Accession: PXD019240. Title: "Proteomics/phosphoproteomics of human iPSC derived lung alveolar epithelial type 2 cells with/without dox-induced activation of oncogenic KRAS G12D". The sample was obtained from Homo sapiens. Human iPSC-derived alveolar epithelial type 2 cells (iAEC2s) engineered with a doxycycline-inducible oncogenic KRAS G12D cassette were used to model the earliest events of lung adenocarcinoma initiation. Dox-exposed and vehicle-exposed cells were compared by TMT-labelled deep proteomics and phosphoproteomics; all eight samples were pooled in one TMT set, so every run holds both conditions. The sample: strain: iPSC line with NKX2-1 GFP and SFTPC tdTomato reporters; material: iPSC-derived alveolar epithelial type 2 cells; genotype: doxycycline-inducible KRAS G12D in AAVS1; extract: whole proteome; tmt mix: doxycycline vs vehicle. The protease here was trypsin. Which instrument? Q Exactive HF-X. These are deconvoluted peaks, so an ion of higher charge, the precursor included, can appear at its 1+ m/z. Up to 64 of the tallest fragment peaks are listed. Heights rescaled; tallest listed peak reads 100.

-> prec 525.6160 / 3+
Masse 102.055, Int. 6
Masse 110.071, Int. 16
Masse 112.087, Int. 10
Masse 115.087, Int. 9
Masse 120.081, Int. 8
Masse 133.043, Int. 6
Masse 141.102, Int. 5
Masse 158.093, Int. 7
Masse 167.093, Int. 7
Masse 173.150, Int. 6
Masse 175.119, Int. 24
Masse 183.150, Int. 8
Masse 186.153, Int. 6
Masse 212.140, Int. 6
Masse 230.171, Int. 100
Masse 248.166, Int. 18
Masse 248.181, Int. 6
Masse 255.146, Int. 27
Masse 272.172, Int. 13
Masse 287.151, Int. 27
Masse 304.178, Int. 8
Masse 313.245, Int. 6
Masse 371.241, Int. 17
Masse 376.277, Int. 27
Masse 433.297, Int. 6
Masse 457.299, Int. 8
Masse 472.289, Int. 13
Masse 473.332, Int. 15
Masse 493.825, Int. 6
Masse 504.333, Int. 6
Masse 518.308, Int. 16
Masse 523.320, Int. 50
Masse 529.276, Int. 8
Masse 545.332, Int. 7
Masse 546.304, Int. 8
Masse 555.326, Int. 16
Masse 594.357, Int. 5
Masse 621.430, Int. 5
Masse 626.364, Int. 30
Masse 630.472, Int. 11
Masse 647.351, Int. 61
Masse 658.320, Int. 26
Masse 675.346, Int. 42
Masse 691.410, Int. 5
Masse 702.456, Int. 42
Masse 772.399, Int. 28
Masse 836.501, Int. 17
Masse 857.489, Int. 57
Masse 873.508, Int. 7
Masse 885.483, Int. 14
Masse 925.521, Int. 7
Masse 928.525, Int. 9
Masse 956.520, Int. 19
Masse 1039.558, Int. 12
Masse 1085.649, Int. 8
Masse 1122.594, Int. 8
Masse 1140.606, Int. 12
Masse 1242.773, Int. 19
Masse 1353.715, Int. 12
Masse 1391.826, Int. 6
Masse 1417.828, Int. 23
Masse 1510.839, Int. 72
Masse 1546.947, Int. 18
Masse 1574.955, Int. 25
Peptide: [TMT6plex]-RC[Carbamidomethyl]EPIAM[Oxidation]TVPR
How sure: 99%
Modifications: a TMT 6/10/11-plex tag on the N-terminus, carbamidomethylation on C2 and oxidation on M7
Formula: C63[13C]4H116N19[15N]O19S2
Calculated mass: 1573.8272 Da
Explained intensity: 53%
Backbone bonds with an ion: 9 of 10
Organism: Homo sapiens
Residues the ladder does not order: R1-C2
Ion assignments: y1 175.119, y2 272.172, y3 371.241, y4 472.289, b2 546.304, b3 675.346, b4 772.399, b5 885.483, b6 956.520, y1-17 158.093, y2-17 255.146, y5-64 555.326, y6-64 626.364, y8-64 836.501, b2-17 529.276, b3-17 658.320, b7-64 1039.558, b8-64 1140.606, a2 518.308, a3 647.351, a5 857.489, a6 928.525, imm(E) 102.055, imm(R-17) 112.087, imm(C(cam)) 133.043, whole tag 230.171